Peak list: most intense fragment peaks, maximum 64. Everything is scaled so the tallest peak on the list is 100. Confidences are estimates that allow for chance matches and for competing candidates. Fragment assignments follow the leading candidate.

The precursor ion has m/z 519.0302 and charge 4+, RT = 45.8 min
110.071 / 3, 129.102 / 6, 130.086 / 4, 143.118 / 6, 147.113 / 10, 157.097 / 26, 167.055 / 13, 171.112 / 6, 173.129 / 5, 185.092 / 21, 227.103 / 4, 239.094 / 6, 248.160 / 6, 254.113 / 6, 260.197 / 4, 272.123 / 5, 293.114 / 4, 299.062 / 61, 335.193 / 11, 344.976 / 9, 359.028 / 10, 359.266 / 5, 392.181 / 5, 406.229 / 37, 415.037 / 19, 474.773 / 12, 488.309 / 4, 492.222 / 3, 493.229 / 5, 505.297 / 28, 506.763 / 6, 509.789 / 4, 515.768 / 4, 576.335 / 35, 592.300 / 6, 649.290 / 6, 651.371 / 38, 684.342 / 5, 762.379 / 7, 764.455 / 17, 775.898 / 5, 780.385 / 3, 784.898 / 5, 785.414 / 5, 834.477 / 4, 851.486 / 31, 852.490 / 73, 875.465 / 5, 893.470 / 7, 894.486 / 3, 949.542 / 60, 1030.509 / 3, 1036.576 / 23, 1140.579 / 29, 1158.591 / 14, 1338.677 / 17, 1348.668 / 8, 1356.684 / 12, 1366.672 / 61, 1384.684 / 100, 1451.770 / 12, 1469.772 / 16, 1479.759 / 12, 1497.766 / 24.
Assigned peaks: 110.07 (imm. H); 129.10 (y1-H2O); 130.09 (y1-NH3); 143.12 (internal AV-CO); 147.11 (y1); 171.11 (internal AV); 227.10 (internal PE); 248.16 (y2); 335.19 (y3); 406.23 (y4); 505.30 (y5); 506.76 (b9-H2O²⁺); 515.77 (b9²⁺); 576.34 (y6); 649.29 (b6-H2O); 762.38 (b7-H2O); 775.90 (b15-H2O²⁺); 780.39 (b7); 784.90 (b15²⁺); 875.47 (b8-H2O); 893.47 (b8); 1140.58 (b11-H2O); 1158.59 (b11); 1356.68 (a13); 1366.67 (b13-H2O); 1384.68 (b13); 1469.77 (a14); 1479.76 (b14-H2O); 1497.77 (b14)
Ranking: {"EADHTLLLHAGPEIAVASTK": "very strong"}
Modifications: none
Calculated mass: 2072.0902 Da
Share of listed intensity explained: 47%
Backbone bonds with an ion: 11 of 19
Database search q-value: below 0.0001
Protein match: Glutamine--fructose-6-phosphate aminotransferase [isomerizing] (glmS, P64227)
Residues: 382-401
Organism: Staphylococcus aureus
Measured neutral mass: 2072.092 Da
Residues the ladder does not order: E1-L7, A10-G11, P12-E13
Likely interfering peptide: SPSIYEVIK/2 at m/z 518.29, with 185.09 (b2); 260.20 (y2); 272.12 (b3); 359.27 (y3); 488.31 (y4); 651.37 (y5); 764.46 (y6); 851.49 (y7)

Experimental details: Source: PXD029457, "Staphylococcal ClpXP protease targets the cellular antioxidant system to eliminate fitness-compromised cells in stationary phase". The sample analysed here came from Staphylococcus aureus. Digestion was done with trypsin. Acquired on Orbitrap Fusion Lumos.